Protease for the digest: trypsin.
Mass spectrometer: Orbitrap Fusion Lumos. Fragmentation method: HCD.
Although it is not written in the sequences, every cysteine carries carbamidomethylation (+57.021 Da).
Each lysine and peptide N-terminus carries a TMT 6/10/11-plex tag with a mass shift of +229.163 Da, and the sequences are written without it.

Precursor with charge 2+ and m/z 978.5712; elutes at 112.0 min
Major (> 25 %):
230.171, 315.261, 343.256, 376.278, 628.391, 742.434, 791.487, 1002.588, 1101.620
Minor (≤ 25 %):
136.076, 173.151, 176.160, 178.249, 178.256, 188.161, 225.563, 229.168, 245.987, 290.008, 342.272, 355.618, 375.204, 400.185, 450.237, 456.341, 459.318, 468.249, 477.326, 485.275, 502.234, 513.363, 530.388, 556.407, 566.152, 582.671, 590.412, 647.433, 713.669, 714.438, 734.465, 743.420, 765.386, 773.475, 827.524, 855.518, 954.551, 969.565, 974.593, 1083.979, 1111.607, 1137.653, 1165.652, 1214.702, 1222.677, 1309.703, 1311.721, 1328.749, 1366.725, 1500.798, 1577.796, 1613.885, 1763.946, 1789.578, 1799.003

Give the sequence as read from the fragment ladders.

Precursor neutral mass is 1955.128 Da (m/z 978.5712, charge state 2+).

y-ion ladder, read starting at the C-terminus, from H2O plus a proton (19.018):
y1 376.278: +357.260 = K(+229.16)
y2 477.326: +101.048 = T
y3 590.412: +113.086 = L/I
y4 647.433: +57.021 = G
y5 734.465: +87.032 = S
y6 791.487: +57.022 = G
y7 954.551: +163.064 = Y
y8 1101.620: +147.069 = F
y9 1214.702: +113.082 = L/I
y10 1328.749: +114.047 = N
y12 1500.798: +172.049 = a gap, perhaps D + G
y13 1613.885: +113.087 = L/I
From the final y ion to the whole peptide (MH+): 342.25 = L/I with the terminal +229.16

b ladder, starting at 1.007 for a proton, read from the N-terminus:
b1 343.256: +342.249 = L/I with the terminal +229.16
b2 456.341: +113.085 = L/I
b3 513.363: +57.022 = G
b4 628.391: +115.028 = D
b5 742.434: +114.043 = N
b6 855.518: +113.084 = L/I
b7 1002.588: +147.070 = F
b8 1165.652: +163.064 = Y
b9 1222.677: +57.025 = G
b10 1309.703: +87.026 = S
b11 1366.725: +57.022 = G
MH+ minus water minus the last b ion: 571.40 = an unread stretch

Matched to ILGDNIFYGSGLTK, 1955.113 Da calc. These steps cannot tell L from I.

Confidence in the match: firm
Peaks accounted for: 136.076 -> imm Y; 230.171 -> whole tag; 315.261 -> a(1); 343.256 -> b(1); 375.204 -> internal-NIF; 376.278 -> y(1); 400.185 -> internal-LGDN; 456.341 -> b(2); 459.318 -> y(2)-H2O; 477.326 -> y(2); 513.363 -> b(3); 590.412 -> y(3); 628.391 -> b(4); 647.433 -> y(4); 714.438 -> a(5); 734.465 -> y(5); 742.434 -> b(5); 773.475 -> y(6)-H2O; 791.487 -> y(6); 827.524 -> a(6); 855.518 -> b(6); 954.551 -> y(7); 969.565 -> precursor-H2O²⁺; 974.593 -> a(7); 1002.588 -> b(7); 1101.620 -> y(8); 1137.653 -> a(8); 1165.652 -> b(8); 1214.702 -> y(9); 1222.677 -> b(9); 1309.703 -> b(10); 1311.721 -> y(10)-NH3; 1328.749 -> y(10); 1366.725 -> b(11); 1500.798 -> y(12); 1613.885 -> y(13)